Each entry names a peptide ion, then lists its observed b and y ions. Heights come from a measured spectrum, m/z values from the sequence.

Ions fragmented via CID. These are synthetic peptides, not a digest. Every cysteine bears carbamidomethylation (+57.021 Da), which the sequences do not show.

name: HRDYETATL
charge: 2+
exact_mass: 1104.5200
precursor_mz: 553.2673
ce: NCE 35
peaks:
- [233.150, 15, "y2"]
- [294.167, 2, "b2"]
- [304.187, 1, "y3"]
- [351.154, 1, "b5²⁺"]
- [401.678, 7, "b6²⁺"]
- [405.234, 2, "y4"]
- [409.194, 3, "b3"]
- [437.196, 34, "b7²⁺"]
- [484.738, 1, "y8²⁺"]
- [487.720, 100, "b8²⁺"]
- [534.277, 1, "y5"]
- [572.258, 3, "b4"]
- [697.340, 1, "y6"]
- [701.300, 11, "b5"]
- [802.348, 5, "b6"]
- [812.367, 1, "y7"]
- [873.385, 22, "b7"]
- [968.468, 1, "y8"]
- [974.433, 3, "b8"]

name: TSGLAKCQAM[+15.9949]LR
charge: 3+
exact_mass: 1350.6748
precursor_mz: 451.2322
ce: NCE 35
peaks:
- [175.119, 1, "y1"]
- [189.087, 10, "b2"]
- [218.123, 1, "y3²⁺"]
- [246.108, 2, "b3"]
- [253.641, 1, "y4²⁺"]
- [288.203, 1, "y2"]
- [317.671, 1, "y5²⁺"]
- [359.193, 4, "b4"]
- [397.686, 1, "y6²⁺"]
- [423.711, 2, "b8²⁺"]
- [430.230, 2, "b5"]
- [435.238, 2, "y3"]
- [459.229, 1, "b9²⁺"]
- [461.733, 4, "y7²⁺"]
- [497.252, 27, "y8²⁺"]
- [506.276, 2, "y4"]
- [532.747, 1, "b10²⁺"]
- [553.794, 7, "y9²⁺"]
- [558.325, 1, "b6"]
- [582.305, 100, "y10²⁺"]
- [625.821, 11, "y11²⁺"]
- [634.334, 1, "y5"]
- [718.355, 1, "b7"]
- [794.365, 1, "y6"]
- [846.414, 1, "b8"]
- [917.451, 1, "b9"]

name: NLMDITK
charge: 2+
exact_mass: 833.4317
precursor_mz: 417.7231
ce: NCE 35
peaks:
- [147.113, 4, "y1"]
- [228.134, 27, "b2"]
- [248.160, 3, "y2"]
- [304.160, 1, "y5²⁺"]
- [359.175, 3, "b3"]
- [360.702, 4, "y6²⁺"]
- [361.245, 1, "y3"]
- [474.202, 1, "b4"]
- [476.271, 7, "y4"]
- [587.286, 1, "b5"]
- [607.312, 100, "y5"]
- [688.333, 4, "b6"]
- [720.396, 2, "y6"]

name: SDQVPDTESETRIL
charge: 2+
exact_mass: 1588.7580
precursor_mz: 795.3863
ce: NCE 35
peaks:
- [245.186, 1, "y2"]
- [331.125, 11, "b3"]
- [401.287, 2, "y3"]
- [424.230, 1, "y7²⁺"]
- [430.193, 22, "b4"]
- [502.335, 4, "y4"]
- [527.246, 1, "b5"]
- [532.267, 1, "y9²⁺"]
- [580.793, 4, "y10²⁺"]
- [630.328, 3, "y11²⁺"]
- [631.377, 2, "y5"]
- [642.273, 1, "b6"]
- [673.297, 10, "b12²⁺"]
- [694.357, 5, "y12²⁺"]
- [718.409, 6, "y6"]
- [729.839, 24, "b13²⁺"]
- [743.321, 1, "b7"]
- [751.870, 1, "y13²⁺"]
- [847.452, 2, "y7"]
- [872.363, 3, "b8"]
- [948.500, 3, "y8"]
- [959.395, 1, "b9"]
- [1063.527, 2, "y9"]
- [1088.438, 2, "b10"]
- [1160.579, 100, "y10"]
- [1189.485, 2, "b11"]
- [1259.648, 4, "y11"]
- [1345.587, 3, "b12"]
- [1387.706, 1, "y12"]
- [1458.671, 1, "b13"]

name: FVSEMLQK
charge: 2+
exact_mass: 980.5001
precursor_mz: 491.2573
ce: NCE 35
peaks:
- [147.113, 1, "y1"]
- [247.144, 24, "b2"]
- [260.152, 1, "y4²⁺"]
- [275.171, 1, "y2"]
- [334.176, 2, "b3"]
- [368.189, 1, "y6²⁺"]
- [388.255, 1, "y3"]
- [417.723, 1, "y7²⁺"]
- [463.219, 1, "b4"]
- [519.296, 2, "y4"]
- [594.259, 1, "b5"]
- [648.339, 3, "y5"]
- [707.343, 1, "b6"]
- [735.371, 100, "y6"]
- [834.439, 2, "y7"]
- [835.402, 4, "b7"]